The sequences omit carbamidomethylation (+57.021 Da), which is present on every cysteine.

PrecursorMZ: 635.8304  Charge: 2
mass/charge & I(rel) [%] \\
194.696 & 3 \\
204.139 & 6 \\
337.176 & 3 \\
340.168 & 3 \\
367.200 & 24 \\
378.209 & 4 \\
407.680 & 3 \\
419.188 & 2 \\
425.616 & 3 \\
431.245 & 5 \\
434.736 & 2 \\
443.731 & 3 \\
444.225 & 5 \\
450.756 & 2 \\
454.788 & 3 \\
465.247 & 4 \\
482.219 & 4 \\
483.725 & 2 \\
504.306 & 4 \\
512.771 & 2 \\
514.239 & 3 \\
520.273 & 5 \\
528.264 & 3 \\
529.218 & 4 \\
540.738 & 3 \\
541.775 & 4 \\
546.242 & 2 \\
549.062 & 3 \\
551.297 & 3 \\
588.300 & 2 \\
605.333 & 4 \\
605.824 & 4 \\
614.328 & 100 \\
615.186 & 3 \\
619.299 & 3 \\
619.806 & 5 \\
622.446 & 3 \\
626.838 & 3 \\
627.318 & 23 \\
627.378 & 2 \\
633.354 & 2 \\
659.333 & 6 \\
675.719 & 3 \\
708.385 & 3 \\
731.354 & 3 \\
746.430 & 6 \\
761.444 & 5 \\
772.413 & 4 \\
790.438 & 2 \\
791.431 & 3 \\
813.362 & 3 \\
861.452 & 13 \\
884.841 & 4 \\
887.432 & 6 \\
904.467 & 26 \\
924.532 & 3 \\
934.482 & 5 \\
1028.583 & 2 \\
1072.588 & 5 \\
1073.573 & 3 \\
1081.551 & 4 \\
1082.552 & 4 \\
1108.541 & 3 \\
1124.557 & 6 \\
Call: [+43.0058]-HRPELIDYGK
Certainty: 85%
Modifications: carbamylation on the N-terminus
Chemical formula: C56H87N17O17
Precursor error: -0.3 ppm
Matched intensity: 33%
Bond coverage: 5 of 9
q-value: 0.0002
Precursor neutral mass: 1269.646 Da
Fragment assignments: 337.176 b2 | 367.200 y3 | 443.731 b7-H2O++ | 444.225 b7-NH3++ | 482.219 y4 | 546.242 b4-NH3 | 626.838 parent-H2O++ | 627.318 parent-NH3++ | 659.333 b5-NH3 | 708.385 y6 | 772.413 b6-NH3 | 887.432 b7-NH3 | 904.467 b7 | 934.482 y8 | 1072.588 y9-H2O | 1073.573 y9-NH3 | 1124.557 b9

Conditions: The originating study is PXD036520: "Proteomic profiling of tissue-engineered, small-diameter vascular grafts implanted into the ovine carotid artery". Sampled organism(s): Ovis aries. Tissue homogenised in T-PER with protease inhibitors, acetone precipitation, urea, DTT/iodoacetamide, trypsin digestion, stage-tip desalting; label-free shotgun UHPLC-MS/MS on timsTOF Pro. The proteins were cleaved with trypsin. Mass spectrometer used: timsTOF Pro.